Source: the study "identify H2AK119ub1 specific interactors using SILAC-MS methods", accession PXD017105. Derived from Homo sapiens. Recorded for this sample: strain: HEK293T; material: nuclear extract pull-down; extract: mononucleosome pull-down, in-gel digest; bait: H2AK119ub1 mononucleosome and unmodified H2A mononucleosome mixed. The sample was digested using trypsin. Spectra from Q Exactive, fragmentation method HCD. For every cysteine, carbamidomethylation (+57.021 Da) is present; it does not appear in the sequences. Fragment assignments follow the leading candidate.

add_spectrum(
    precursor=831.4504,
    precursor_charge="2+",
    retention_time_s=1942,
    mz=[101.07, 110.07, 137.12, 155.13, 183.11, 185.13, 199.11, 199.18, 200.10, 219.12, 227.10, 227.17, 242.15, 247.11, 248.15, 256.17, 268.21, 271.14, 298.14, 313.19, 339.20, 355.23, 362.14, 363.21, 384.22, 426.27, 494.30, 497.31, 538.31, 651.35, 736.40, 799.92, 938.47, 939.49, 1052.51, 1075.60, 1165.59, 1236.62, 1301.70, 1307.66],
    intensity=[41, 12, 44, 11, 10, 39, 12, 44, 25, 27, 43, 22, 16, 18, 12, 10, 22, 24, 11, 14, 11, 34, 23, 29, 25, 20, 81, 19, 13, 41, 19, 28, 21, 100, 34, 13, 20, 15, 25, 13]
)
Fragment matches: 494.30 (y4); 137.12 (y1-H2O); 199.18 (a2); 101.07 (immonium Q); 355.23 (b3); 1052.51 (y10); 384.22 (internal IQAA); 271.14 (internal QAA); 268.21 (y2); 227.17 (b2); 938.47 (y9); 1165.59 (y11); 426.27 (b4); 736.40 (y7); 497.31 (b5); 1236.62 (y12); 313.19 (internal IQA); 1307.66 (y13); 155.13 (y1); 256.17 (internal AAI)
First choice: IIQAAINSDGGQPEIK[Label:13C(6)15N(2)] (prob. 0.99)
PTMs: a heavy SILAC label on K16
Calculated mass: 1660.8875 Da
Precursor mass error: -0.8 ppm
Share of listed intensity explained: 51%
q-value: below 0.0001